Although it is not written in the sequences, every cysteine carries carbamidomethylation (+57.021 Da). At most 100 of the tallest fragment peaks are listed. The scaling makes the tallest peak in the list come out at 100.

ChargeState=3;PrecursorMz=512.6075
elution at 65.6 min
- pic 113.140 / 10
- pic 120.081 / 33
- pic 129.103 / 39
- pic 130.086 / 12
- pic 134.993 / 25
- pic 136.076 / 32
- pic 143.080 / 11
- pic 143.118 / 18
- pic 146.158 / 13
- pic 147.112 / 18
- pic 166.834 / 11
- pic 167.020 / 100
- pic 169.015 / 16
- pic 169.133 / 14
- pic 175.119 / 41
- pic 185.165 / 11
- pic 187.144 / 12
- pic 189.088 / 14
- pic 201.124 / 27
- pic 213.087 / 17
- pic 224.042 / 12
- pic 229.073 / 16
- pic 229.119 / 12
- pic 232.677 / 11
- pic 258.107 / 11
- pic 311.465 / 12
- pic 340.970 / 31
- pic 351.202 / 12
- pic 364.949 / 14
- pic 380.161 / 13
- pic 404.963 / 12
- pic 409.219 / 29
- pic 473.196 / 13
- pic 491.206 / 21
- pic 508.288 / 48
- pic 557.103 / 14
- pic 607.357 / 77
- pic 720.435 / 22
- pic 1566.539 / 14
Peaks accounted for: 175.119 -> y(1) +R | 409.219 -> y(3) +SF | 508.288 -> y(4) +V | 607.357 -> y(5) +V | 720.435 -> y(6) +I | 189.088 -> b(2) +TS | 491.206 -> b(5) +STN | 258.107 -> b(3)-H2O | 473.196 -> b(5)-H2O | 120.081 -> Imm-F
Proposed sequence: TSSTNPDLIVVSFR 99%
Precursor error: +1.0 ppm
Matched intensity: 36%
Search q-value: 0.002
Neutral mass: 1534.801 Da
Order not shown by the fragments: T1-S2, S3-N5, P6-L8, S12-F13

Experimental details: Proteolytic enzyme: trypsin. These are HCD spectra acquired on Q Exactive.